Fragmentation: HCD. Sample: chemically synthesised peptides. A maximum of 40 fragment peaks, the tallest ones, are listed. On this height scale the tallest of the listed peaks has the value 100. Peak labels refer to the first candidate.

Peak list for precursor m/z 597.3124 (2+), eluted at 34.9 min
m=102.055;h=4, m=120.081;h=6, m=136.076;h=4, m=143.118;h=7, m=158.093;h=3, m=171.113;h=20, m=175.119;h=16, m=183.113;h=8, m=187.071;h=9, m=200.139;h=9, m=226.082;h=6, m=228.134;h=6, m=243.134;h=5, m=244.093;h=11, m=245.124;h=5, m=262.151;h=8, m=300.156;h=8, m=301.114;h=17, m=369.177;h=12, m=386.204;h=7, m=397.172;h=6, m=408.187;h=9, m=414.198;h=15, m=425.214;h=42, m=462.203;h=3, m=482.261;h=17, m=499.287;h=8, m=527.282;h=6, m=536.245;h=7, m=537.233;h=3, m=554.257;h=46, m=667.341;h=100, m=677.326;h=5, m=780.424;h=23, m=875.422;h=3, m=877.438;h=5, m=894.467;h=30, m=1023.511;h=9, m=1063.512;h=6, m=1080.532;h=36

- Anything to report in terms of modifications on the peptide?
  None to report.

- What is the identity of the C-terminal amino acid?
  R = arginine.

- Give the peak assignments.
  - 175.119: y1
- 262.151: y2
- 425.214: y3
- 554.257: y4
- 667.341: y5
- 780.424: y6
- 894.467: y7
- 1023.511: y8
- 1080.532: y9
- 171.113: b2
- 300.156: b3
- 414.198: b4
- 527.282: b5
- 158.093: y1-17
- 245.124: y2-17
- 408.187: y3-17
- 536.245: y4-18
- 537.233: y4-17
- 877.438: y7-17
- 1063.512: y9-17
- 397.172: b4-17
- 143.118: a2
- 386.204: a4
- 499.287: a5
- 187.071: int(GE)
- 200.139: int(NI-28)
- 226.082: int(EN-18)
- 228.134: int(NI)
- 243.134: int(IE)
- 244.093: int(EN)
- 301.114: int(GEN)
- 102.055: Imm-E
- 136.076: Imm-Y

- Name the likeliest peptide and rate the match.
    LGENIIEYSR (confident, 99%)

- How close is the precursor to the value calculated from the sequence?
  The computed m/z is 597.3117; the error is therefore +1.2 ppm.

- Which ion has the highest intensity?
  m/z 667.341 corresponds to y5, i.e. the last 5 residues (IEYSR), charge 1+.